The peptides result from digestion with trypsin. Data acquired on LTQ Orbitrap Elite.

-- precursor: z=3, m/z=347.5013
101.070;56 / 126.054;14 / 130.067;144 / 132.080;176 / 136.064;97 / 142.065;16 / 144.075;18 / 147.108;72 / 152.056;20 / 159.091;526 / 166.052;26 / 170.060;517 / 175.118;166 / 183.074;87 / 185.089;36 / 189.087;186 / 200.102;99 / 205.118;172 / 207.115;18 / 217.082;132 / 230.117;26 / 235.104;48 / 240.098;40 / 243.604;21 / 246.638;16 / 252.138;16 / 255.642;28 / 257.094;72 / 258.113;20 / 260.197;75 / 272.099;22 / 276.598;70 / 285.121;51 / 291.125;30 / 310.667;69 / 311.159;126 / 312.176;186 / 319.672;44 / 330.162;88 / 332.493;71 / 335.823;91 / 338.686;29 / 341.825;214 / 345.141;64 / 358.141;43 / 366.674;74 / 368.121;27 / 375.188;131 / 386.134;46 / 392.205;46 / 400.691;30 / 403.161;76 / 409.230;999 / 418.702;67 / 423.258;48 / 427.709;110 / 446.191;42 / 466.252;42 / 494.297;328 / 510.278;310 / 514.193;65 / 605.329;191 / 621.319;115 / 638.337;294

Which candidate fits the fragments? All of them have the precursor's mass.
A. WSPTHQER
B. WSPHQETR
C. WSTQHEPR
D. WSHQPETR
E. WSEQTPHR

E.

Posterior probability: 0.99
Fragment annotation:
409.230	y3
159.091	W immonium
510.278	y4
638.337	y5
341.825	precursor-NH3+++
312.176	y2
189.087	int. SE-CO
205.118	y3++
175.118	y1
217.082	int. SE
375.188	y6-H2O++
311.159	y5-NH3++
427.709	y7++
403.161	b3
310.667	y5-H2O++
418.702	y7-H2O++
514.193	b4-NH3
345.141	int. SEQ
101.070	Q immonium
392.205	y3-NH3
319.672	y5++
446.191	int. SEQT
255.642	y4++
246.638	y4-H2O++